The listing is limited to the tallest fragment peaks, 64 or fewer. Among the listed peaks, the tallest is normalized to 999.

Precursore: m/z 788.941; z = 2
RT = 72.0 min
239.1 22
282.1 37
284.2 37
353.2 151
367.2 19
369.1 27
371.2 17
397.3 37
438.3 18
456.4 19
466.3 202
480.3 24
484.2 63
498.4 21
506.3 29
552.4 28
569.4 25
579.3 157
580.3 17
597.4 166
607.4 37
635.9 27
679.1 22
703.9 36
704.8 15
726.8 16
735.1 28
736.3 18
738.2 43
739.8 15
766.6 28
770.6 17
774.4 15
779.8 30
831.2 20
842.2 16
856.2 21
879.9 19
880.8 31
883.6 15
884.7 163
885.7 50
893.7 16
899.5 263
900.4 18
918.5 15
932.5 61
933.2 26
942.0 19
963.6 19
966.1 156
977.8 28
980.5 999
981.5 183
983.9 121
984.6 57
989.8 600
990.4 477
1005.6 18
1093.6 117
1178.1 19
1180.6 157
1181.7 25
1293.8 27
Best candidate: VALLSLPFETSMIR - secure
PTMs: none
Calculated mass: 1575.8695 Da
Explained intensity: 44%
Bond coverage: 7 of 13
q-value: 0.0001
From protein: Pentapeptide repeat-containing protein (Tb10.6k15.3060, Q38AK5)
Protein positions: 23-36
Species: Trypanosoma brucei
Neutral mass: 1575.867 Da
What each peak is:
239.1 22 (unknown)
282.1 37 (unknown)
284.2 37 (b3)
353.2 151 (unknown)
367.2 19 (unknown)
369.1 27 (unknown)
371.2 17 (unknown)
397.3 37 (b4)
438.3 18 (unknown)
456.4 19 (unknown)
466.3 202 (b5-H2O)
480.3 24 (unknown)
484.2 63 (b5)
498.4 21 (unknown)
506.3 29 (y4)
552.4 28 (unknown)
569.4 25 (a6)
579.3 157 (b6-H2O)
580.3 17 (b6-H2O M+1)
597.4 166 (b6)
607.4 37 (y5)
635.9 27 (unknown)
679.1 22 (unknown)
703.9 36 (y12²⁺)
704.8 15 (unknown)
726.8 16 (unknown)
735.1 28 (unknown)
736.3 18 (unknown)
738.2 43 (unknown)
739.8 15 (unknown)
766.6 28 (unknown)
770.6 17 (unknown)
774.4 15 (unknown)
779.8 30 (unknown)
831.2 20 (unknown)
842.2 16 (unknown)
856.2 21 (unknown)
879.9 19 (unknown)
880.8 31 (unknown)
883.6 15 (unknown)
884.7 163 (unknown)
885.7 50 (unknown)
893.7 16 (unknown)
899.5 263 (unknown)
900.4 18 (unknown)
918.5 15 (unknown)
932.5 61 (unknown)
933.2 26 (unknown)
942.0 19 (unknown)
963.6 19 (unknown)
966.1 156 (unknown)
977.8 28 (unknown)
980.5 999 (y8)
981.5 183 (y8 M+1)
983.9 121 (unknown)
984.6 57 (unknown)
989.8 600 (unknown)
990.4 477 (unknown)
1005.6 18 (unknown)
1093.6 117 (y9)
1178.1 19 (unknown)
1180.6 157 (y10)
1181.7 25 (y10 M+1)
1293.8 27 (y11)

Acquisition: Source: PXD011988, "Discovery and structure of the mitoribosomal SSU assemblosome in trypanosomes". Sample origin: Trypanosoma brucei brucei TREU927. Reduction (TCEP), alkylation (iodoacetamide), Lys-C and trypsin digestion, Sep-Pak tC18 cleanup; LC-MS/MS on LTQ Orbitrap Elite, 120,000 resolution MS1, ion trap fragmentation. Peptides were produced with trypsin as the protease. MS instrument: LTQ Orbitrap Elite. Fragment masses are of low resolution, good to about 0.5 m/z.